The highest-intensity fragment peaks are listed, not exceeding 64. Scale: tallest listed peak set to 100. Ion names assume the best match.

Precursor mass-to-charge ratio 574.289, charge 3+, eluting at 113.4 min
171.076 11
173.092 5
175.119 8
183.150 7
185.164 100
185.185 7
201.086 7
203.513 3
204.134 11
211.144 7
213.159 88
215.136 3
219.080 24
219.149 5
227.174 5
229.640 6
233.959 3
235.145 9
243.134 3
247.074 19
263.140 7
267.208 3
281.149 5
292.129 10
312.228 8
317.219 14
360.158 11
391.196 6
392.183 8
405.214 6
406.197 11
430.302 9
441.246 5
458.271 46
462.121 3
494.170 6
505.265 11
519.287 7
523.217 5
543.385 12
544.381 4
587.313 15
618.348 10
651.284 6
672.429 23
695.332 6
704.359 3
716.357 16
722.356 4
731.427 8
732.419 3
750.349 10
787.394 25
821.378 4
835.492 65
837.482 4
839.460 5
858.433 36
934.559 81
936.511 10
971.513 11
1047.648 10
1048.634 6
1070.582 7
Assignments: y1 = 175.12, a2 = 219.08, y4++ = 229.64, b2 = 247.07, b3 = 360.16, int. YQV = 391.20, int. LYQ = 405.21, y4-NH3 = 441.25, y4 = 458.27, b4 = 523.22, y5 = 587.31, b5 = 651.28, y6 = 716.36, a6 = 722.36, b6 = 750.35, y7 = 787.39, y8 = 858.43, y9 = 971.51, y10 = 1070.58
Leading candidate: DMLYQVLAAEEPSVR
Probability correct: 99%
Theoretical neutral mass: 1719.8502 Da | Share of listed intensity explained: 30% | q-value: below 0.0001 | Order not fixed by the main ion series: D1-M2, P12-V14
Likely also present: VLVYELLLGK/2 at m/z 573.86, with y2 = 204.13, b2 = 213.16, b3 = 312.23, y3 = 317.22, y4 = 430.30, y5 = 543.39, y6 = 672.43, y7 = 835.49, y8 = 934.56, y9 = 1047.65

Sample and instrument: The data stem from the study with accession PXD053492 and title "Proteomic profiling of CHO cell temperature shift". The sample was prepared from Cricetulus griseus. The proteins underwent trypsin digestion. Spectra were recorded on Orbitrap Eclipse using HCD fragmentation.